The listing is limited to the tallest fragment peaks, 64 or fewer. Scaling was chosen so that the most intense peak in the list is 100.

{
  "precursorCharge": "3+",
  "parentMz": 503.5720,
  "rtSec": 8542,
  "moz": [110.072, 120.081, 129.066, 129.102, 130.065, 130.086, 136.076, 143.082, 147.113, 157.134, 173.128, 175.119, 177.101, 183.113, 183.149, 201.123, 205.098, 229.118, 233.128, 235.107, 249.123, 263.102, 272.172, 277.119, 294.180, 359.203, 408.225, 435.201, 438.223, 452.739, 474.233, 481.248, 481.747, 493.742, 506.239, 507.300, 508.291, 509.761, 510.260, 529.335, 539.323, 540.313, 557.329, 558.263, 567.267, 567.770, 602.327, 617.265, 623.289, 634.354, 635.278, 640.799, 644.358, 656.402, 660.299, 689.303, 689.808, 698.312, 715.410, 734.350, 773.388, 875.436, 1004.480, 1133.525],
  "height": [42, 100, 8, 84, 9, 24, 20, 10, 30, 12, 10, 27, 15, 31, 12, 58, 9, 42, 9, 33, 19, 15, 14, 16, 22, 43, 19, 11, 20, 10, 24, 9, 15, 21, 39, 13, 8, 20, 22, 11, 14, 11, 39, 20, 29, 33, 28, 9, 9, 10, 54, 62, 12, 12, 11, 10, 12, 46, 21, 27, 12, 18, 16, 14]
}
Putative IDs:
- LDFEEC(+57.02)LKDSPR (confident, 99%)
Mods: carbamidomethylation on C6
Calculated mass: 1507.6977 Da
Mass error: -2.3 ppm
Bonds covered: 11 of 11
Precursor neutral mass: 1507.694 Da
Assignments:
| m/z | ion |
|---|---|
| 120.081 | imm. F |
| 640.799 | y10^2 |
| 201.123 | a2 |
| 698.312 | y11^2 |
| 359.203 | y3 |
| 229.118 | b2 |
| 567.770 | y9^2+i |
| 235.107 | int DF-CO |
| 567.267 | y9^2 |
| 602.327 | y5 |
| 175.119 | y1 |
| 474.233 | y4 |
| 715.410 | y6 |
| 493.742 | y8-H2O^2 |
| 438.223 | y7^2 |
| 558.263 | y9-H2O^2 |
| 249.123 | int FE-CO |
| 875.436 | y7 |
| 1004.480 | y8 |
| 277.119 | int FE |
| 263.102 | int DF |
| 1133.525 | y9 |
| 272.172 | y2 |
| 689.808 | y11-NH3^2 |
| 689.303 | y11-H2O^2 |

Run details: The sample under study is from Homo sapiens. Sample details: material: peripheral blood mononuclear cell nuclear extract; treatment: none (nuclear proteome); extract: nuclear extract, FASP digest; method: label-free, SAX fractionation; fraction: SAX pH 8. Enzyme used for proteolysis: trypsin. The spectra were recorded with HCD fragmentation.